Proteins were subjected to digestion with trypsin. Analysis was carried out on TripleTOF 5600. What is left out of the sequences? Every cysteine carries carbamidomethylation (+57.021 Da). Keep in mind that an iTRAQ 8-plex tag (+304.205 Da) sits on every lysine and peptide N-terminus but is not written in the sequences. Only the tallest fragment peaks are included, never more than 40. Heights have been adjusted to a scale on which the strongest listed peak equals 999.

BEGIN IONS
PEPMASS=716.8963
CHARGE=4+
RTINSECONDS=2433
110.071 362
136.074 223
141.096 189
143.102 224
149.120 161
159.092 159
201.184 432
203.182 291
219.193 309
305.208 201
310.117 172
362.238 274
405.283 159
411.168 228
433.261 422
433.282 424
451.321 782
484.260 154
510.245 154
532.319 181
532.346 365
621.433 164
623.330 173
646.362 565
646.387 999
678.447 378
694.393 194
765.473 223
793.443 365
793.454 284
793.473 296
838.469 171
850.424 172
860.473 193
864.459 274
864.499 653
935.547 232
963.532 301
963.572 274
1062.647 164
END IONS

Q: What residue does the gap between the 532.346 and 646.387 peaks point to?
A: The separation is 114.041, consistent with asparagine (N) at residue mass 114.043.

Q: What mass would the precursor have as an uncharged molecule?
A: Applying (m/z − 1.00728) × 4 yields 2863.556 Da.

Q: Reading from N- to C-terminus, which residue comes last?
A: Lysine, written K.

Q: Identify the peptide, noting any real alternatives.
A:
1. GAVNFAVVITDGHVTGSPCGGIK (almost certain, 99%)

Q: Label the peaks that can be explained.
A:
110.071 → H immonium
310.117 → DGH internal
362.238 → b1
405.283 → a2
411.168 → TDGH internal
433.282 → b2
451.321 → y1
532.346 → b3
621.433 → y3
646.387 → b4
678.447 → y4
793.443 → b13(2+)
793.454 → b5
838.469 → y5
864.499 → b6
935.547 → y6
963.572 → b7
1062.647 → b8

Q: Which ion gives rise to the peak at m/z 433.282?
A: m/z 433.282 is assigned as b2, that is, the first 2 residues (GA), charge 1+.

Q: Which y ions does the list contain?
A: y1, y3, y4, y5 and y6.

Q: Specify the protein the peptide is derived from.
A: VWFA domain-containing protein (COL6A2, A0ABI8AFK9), residues 156 to 178.

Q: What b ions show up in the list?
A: b1, b2, b3, b4, b5, b6, b7, b8 and b13.